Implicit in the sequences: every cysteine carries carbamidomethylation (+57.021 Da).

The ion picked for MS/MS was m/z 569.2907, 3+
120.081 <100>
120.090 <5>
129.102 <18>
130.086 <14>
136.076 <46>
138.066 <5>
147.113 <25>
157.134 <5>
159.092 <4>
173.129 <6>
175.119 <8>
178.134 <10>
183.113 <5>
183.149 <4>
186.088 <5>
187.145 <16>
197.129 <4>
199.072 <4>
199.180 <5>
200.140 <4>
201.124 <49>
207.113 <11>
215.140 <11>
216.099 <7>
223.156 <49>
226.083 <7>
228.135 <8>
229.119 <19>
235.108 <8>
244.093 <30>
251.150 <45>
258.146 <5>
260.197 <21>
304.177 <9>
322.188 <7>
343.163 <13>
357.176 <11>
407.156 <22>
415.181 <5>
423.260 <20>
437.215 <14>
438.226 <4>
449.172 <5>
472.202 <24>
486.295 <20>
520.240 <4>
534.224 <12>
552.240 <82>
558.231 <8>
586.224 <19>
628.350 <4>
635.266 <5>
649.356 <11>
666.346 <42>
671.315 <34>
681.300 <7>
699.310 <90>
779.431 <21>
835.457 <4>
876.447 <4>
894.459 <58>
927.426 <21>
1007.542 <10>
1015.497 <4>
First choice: HIADDFLDINEYLK, probability 90%
PTMs: none | Chemical formula: C78H116N18O25 | Calculated monoisotopic mass: 1704.8359 Da | Precursor error: +8.4 ppm | Measured neutral mass: 1704.850 Da
Peak labels: 120.081 immonium F, 129.102 y1-H2O, 130.086 y1-NH3, 136.076 immonium Y, 147.113 y1, 200.140 int IN-CO, 201.124 int LD-CO, 216.099 int NE-CO, 223.156 a2, 226.083 int NE-H2O, 228.135 int IN, 229.119 int LD, 244.093 int NE, 251.150 b2, 260.197 y2, 304.177 b3-H2O, 322.188 b3, 343.163 int DIN, 357.176 int INE, 407.156 int NEY, 415.181 int IADD, 423.260 y3, 437.215 b4, 472.202 int DINE, 520.240 int INEY, 552.240 b5, 666.346 y5, 671.315 a6, 681.300 b6-H2O, 699.310 b6, 779.431 y6, 876.447 y7-H2O, 894.459 y7, 927.426 b8, 1007.542 y8

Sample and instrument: The proteins were cleaved with trypsin. Note that fragmentation was by HCD.